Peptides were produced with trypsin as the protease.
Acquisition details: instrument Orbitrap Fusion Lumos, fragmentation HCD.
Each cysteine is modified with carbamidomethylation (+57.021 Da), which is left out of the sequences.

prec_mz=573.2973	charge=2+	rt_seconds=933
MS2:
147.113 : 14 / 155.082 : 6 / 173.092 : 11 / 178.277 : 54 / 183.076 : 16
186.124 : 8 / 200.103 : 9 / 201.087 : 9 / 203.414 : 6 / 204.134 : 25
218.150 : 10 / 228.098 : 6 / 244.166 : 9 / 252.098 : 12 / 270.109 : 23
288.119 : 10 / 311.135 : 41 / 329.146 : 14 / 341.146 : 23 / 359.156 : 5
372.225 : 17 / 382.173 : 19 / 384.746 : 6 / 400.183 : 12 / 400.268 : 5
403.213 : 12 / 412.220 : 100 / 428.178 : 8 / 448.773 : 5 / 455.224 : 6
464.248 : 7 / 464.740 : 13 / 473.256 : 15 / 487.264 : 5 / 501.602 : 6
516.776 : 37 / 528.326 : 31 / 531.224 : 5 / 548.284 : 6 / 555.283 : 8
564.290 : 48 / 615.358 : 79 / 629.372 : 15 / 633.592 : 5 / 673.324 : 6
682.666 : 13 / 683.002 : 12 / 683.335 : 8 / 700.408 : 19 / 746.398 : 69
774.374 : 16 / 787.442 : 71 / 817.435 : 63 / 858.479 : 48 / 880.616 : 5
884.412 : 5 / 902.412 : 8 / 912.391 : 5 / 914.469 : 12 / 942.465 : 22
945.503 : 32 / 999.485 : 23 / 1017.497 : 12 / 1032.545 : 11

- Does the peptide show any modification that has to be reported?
  Yes. Present: acetylation on the N-terminus.

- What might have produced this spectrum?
  (+42.01)-ASSASARTPAGK
Chance of being right: 99%

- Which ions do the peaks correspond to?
  y1 147.113 | y2 204.134 | y4 372.225 | y6 629.372 | y7 700.408 | y8 787.442 | y9 858.479 | y10 945.503 | y10++ 473.256 | y11 1032.545 | y11++ 516.776 | b2 201.087 | b3 288.119 | b4 359.156 | b7 673.324 | b8 774.374 | b10 942.465 | b11 999.485 | y2-H2O 186.124 | b2-H2O 183.076 | b3-H2O 270.109 | b4-H2O 341.146 | b5-H2O 428.178 | a2 173.092 | a10 914.469 | prec-H2O++ 564.290